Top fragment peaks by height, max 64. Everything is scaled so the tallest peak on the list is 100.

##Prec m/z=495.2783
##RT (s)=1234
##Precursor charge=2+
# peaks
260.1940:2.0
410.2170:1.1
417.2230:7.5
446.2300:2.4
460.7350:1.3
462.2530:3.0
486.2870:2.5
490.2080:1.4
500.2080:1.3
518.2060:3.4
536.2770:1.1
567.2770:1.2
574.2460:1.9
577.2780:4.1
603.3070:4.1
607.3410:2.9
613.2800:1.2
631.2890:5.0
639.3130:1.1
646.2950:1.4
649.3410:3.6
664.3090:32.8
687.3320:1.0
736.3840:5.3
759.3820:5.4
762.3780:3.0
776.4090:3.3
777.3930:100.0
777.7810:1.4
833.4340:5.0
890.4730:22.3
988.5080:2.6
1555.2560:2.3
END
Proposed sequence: VLLSDSDIK
ID confidence: near certain
Monoisotopic mass: 988.5441 Da | Precursor error: -2.0 ppm | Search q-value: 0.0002 | Protein match: Ribosomal protein L9 domain-containing protein (PDIGIT_LOCUS13136, A0A9W4UQ06) | Residues: 227-235 | Protein's organism: Periconia digitata | Precursor neutral mass: 988.542 Da | Stretches of unproven order: S6-D7, I8-K9
What each peak is: 777.3930 (y7) | 664.3090 (y6) | 890.4730 (y8) | 759.3820 (y7-H2O) | 577.2780 (y5) | 462.2530 (y4) | 260.1940 (y2) | 646.2950 (y6-H2O)

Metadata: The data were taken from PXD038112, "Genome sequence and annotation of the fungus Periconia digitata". Origin (species): Periconia digitata. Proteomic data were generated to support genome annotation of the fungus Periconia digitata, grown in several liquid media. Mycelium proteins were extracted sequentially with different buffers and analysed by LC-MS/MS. Recorded for this sample: strain: Y3 (CNCM I-4278); material: mycelium. Protein digestion was performed with trypsin. Note that the instrument was timsTOF Pro.